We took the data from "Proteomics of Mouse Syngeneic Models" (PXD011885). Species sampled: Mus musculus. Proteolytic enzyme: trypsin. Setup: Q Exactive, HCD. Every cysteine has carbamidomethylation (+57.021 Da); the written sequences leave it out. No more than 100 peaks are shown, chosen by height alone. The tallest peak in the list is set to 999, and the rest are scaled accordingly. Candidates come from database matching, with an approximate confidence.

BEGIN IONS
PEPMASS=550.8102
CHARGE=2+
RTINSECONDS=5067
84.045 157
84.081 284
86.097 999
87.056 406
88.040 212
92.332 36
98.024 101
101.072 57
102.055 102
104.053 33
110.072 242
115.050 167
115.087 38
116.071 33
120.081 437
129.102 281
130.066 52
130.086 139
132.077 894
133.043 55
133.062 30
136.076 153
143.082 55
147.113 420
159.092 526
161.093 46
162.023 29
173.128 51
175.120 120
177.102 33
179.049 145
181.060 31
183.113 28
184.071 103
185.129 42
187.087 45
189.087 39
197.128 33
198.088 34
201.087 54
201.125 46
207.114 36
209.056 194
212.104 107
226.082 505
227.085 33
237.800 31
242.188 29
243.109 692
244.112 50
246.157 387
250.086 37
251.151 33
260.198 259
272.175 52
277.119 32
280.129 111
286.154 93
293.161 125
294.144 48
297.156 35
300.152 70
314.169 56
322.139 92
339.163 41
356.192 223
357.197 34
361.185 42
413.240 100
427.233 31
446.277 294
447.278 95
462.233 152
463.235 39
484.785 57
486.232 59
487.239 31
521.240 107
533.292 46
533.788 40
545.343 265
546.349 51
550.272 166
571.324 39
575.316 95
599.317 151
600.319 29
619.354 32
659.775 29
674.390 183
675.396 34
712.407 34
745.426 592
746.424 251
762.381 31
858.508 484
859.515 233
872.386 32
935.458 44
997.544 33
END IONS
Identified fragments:
147.113	y1
260.198	y2
446.277	y3
545.343	y4
674.390	y5
745.426	y6
858.508	y7
243.109	b2
356.192	b3
427.233	b4
129.102	y1-H2O
130.086	y1-NH3
242.188	y2-H2O
484.785	y8-H2O++
226.082	b2-NH3
339.163	b3-NH3
87.056	a1
185.129	internal LA
201.087	internal AE
286.154	internal VW
314.169	internal LAE
413.240	internal LAEV
486.232	internal AEVW
84.045	Imm-E-H2O
84.081	Imm-K-NH3
86.097	Imm-L/I
101.072	Imm-Q
102.055	Imm-E
159.092	Imm-W
227.085	b2-NH3 iso1
244.112	b2 iso1
357.197	b3 iso1
447.278	y3 iso1
487.239	internal AEVW iso1
546.349	y4 iso1
675.396	y5 iso1
746.424	y6 iso1
859.515	y7 iso1
Match: NQLAEVWLK (confidence 0.99)
PTMs: none | Intensity explained: 58% | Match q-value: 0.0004 | Protein's organism: Mus musculus | Neutral mass: 1099.606 Da | Specificity: one end was not made by the enzyme